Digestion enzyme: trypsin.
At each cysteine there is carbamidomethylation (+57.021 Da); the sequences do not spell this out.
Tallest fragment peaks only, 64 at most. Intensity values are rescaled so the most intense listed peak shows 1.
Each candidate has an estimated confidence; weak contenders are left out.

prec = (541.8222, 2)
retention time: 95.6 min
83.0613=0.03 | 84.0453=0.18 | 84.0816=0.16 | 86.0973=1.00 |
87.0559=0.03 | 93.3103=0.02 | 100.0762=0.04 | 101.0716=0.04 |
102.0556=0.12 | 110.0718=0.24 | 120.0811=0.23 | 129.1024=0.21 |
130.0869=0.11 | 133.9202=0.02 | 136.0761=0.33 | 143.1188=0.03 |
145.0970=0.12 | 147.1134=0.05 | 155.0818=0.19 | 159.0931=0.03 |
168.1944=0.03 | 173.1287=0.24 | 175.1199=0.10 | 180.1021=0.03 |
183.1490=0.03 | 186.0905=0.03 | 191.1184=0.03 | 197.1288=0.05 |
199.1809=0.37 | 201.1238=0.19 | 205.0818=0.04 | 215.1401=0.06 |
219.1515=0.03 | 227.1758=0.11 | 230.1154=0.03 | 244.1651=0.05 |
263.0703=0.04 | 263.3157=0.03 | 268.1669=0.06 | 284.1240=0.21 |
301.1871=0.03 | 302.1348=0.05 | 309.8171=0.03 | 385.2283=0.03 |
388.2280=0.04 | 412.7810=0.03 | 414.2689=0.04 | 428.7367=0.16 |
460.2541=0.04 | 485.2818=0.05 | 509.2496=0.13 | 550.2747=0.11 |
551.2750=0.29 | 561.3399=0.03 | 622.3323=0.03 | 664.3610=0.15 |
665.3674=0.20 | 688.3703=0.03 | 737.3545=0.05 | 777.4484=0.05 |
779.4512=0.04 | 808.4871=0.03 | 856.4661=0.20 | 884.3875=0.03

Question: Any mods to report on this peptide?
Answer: No, there is none to report.

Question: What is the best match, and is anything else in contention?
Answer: LLSAHFLGPK
Certainty: 99%

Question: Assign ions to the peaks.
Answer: 147.1134 is y1 | 244.1651 is y2 | 301.1871 is y3 | 414.2689 is y4 | 561.3399 is y5 | 856.4661 is y8 | 428.7367 is y8(2+) | 485.2818 is y9(2+) | 227.1758 is b2 | 129.1024 is y1-H2O | 130.0869 is y1-NH3 | 199.1809 is a2 | 268.1669 is int. LGP | 84.0816 is Imm-K-NH3 | 86.0973 is Imm-L/I | 110.0718 is Imm-H | 120.0811 is Imm-F

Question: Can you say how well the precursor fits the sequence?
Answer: theoretical_mz=541.8215; error=+1.3 ppm.